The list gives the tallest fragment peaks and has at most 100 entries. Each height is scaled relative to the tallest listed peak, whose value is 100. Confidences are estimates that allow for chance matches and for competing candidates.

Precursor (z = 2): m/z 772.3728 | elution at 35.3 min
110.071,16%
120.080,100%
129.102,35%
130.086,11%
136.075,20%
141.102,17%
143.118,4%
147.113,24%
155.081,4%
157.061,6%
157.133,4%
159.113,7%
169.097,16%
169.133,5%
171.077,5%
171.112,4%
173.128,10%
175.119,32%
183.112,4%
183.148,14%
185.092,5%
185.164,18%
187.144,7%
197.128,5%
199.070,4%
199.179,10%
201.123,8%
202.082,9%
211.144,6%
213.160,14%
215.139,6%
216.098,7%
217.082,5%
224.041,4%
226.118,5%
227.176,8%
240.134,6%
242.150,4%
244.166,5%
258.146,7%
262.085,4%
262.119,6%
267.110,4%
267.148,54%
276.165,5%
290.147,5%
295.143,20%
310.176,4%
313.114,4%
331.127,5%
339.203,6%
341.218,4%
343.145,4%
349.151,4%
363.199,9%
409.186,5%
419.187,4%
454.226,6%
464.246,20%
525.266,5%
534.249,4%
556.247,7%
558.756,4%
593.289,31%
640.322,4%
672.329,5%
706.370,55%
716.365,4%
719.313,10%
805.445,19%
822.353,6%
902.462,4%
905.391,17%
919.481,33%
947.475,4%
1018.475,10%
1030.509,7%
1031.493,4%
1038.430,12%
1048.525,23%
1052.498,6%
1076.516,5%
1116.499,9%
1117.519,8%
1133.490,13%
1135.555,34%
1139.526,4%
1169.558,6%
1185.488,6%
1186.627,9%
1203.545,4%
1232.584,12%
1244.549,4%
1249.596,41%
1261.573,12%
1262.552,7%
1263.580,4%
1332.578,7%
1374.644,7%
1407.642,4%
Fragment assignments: 175.119 = y1+ +R, 276.165 = y2+ +T, 363.199 = y3+ +S, 464.246 = y4+ +T, 593.289 = y5+ +E, 706.370 = y6+ +I, 805.445 = y7+ +V, 919.481 = y8+ +N, 1048.525 = y9+ +E, 1135.555 = y10+ +S, 1249.596 = y11+ +N, 295.143 = b2+ +FF, 409.186 = b3+ +N, 902.462 = y8-NH3+, 1030.509 = y9-H2O+, 1031.493 = y9-NH3+, 267.148 = a2+, 185.164 = VI-CO internal, 199.070 = SE-H2O internal, 202.082 = NS internal, 213.160 = VI internal, 217.082 = SE internal, 262.119 = FN internal, 349.151 = FNS internal, 120.080 = imm. F
Best hit: FFNSENVIETSTR
Confidence: 99%
PTMs: none
Molecular formula: C67H102N18O24
Mass error: -0.3 ppm
Intensity explained: 50%
Bonds covered: 11 of 12

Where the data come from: enzyme=trypsin. Acquisition: HCD on Orbitrap Exploris 480.